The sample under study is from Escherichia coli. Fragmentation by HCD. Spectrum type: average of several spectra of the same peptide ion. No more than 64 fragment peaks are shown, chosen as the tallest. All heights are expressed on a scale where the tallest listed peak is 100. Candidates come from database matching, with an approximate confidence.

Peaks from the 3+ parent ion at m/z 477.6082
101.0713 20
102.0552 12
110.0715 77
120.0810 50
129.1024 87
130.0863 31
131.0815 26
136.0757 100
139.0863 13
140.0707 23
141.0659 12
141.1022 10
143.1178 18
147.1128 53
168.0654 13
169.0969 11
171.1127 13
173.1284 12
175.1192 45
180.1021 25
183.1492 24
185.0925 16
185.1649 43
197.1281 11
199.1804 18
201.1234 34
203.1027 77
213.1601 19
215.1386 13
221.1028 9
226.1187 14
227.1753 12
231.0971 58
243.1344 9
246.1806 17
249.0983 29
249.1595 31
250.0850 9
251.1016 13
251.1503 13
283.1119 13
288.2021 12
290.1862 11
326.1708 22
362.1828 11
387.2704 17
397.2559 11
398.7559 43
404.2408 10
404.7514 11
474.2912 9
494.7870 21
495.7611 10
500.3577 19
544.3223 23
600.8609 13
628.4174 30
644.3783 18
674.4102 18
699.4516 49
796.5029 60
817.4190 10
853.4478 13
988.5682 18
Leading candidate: TEIVADKTVEVVK, 99%
Formula: C63H111N15O22
Matched intensity: 30%
Bond coverage: 8 of 12
Protein: Hemolysin E, chromosomal (hlyE, P77335)
Residues: 2-14
Species: Escherichia coli
Residues the ladder does not order: T1-E2, A5-K7, T8-V9
Annotation:
m/z 147.11: y1 +K
m/z 246.18: y2 +V
m/z 173.13: y3++ +V
m/z 474.29: y4 +E
m/z 674.41: y6 +TV
m/z 988.57: y9 +ADK
m/z 494.79: y9++
m/z 544.32: y10++ +V
m/z 600.86: y11++ +I
m/z 231.10: b2 +TE
m/z 129.10: y1-H2O
m/z 130.09: y1-NH3
m/z 326.17: b3-H2O
m/z 203.10: a2
m/z 102.06: imm. E